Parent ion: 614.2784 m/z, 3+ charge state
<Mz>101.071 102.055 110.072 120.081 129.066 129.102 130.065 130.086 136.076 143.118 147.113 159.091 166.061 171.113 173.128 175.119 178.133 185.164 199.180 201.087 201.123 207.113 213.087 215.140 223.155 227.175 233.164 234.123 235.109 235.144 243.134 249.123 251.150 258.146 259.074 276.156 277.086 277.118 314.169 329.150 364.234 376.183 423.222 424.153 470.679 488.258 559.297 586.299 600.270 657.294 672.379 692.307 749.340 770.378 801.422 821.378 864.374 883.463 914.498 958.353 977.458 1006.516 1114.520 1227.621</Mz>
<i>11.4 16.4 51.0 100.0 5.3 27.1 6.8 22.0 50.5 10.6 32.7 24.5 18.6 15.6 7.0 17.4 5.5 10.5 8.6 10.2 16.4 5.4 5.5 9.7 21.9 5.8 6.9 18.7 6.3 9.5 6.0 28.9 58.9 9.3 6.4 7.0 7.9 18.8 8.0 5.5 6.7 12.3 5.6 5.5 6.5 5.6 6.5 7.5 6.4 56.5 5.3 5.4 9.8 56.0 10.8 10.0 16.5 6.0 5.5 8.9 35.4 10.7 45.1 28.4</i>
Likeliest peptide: FEM(+15.99)EGFNSLLGSHNDK
Confidence: 99%
Mods: oxidation on M3 | Molecular formula: C79H117N21O28S | Calculated monoisotopic mass: 1839.8098 Da | Mass error: +2.0 ppm | Matched intensity: 43% | Cleavages seen: 8 of 15 | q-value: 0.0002
Marked peaks:
imm. E 102.055
imm. H 110.072
imm. F 120.081
y1-18 129.102
y1-17 130.086
y1 147.113
a2 249.123
internal-LGS 258.146
b2 277.118
y6^2+ 329.150
y3 376.183
b3 424.153
y5 600.270
y6 657.294
y7 770.378
y8 883.463
b8 958.353

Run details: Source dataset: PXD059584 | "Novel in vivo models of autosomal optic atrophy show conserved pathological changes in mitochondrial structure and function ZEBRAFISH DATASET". Material from Danio rerio was analysed. Peptides were generated by digestion with trypsin. Analysis was carried out on Q Exactive. Fragment peaks have been charge-reduced to 1+ wherever their charge could be determined.